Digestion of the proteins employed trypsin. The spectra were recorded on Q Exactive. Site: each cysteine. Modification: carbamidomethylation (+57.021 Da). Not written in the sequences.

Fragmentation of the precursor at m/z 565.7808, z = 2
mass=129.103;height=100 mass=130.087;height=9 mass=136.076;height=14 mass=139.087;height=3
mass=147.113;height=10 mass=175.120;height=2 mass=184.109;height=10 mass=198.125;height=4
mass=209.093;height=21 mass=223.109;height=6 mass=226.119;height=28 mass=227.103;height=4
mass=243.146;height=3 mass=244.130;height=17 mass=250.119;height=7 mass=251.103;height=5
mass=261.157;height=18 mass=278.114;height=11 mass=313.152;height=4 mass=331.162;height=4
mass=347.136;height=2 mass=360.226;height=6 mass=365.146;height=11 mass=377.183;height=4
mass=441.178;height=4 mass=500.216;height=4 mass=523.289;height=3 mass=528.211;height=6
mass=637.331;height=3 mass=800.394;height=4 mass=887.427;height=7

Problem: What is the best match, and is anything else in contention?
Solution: DKSYNYVNK, firm, 99%

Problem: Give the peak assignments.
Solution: 147.113 (y1), 261.157 (y2), 360.226 (y3), 523.289 (y4), 637.331 (y5), 800.394 (y6), 887.427 (y7), 244.130 (b2), 331.162 (b3), 129.103 (y1-H2O), 130.087 (y1-NH3), 243.146 (y2-H2O), 226.119 (b2-H2O), 227.103 (b2-NH3), 313.152 (b3-H2O), 347.136 (SYN-H2O internal), 365.146 (SYN internal), 377.183 (NYV internal), 441.178 (YNY internal), 528.211 (SYNY internal), 136.076 (imm. Y)

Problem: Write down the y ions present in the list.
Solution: y1, y2, y3, y4, y5, y6 and y7.

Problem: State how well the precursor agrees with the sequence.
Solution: A theoretical m/z of 565.7775 puts the error at +5.9 ppm.

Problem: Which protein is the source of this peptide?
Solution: NPC intracellular cholesterol transporter 2 (NPC2, F7CIW5), residues 104 to 112.

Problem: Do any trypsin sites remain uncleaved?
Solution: Missed sites: 1, after K2.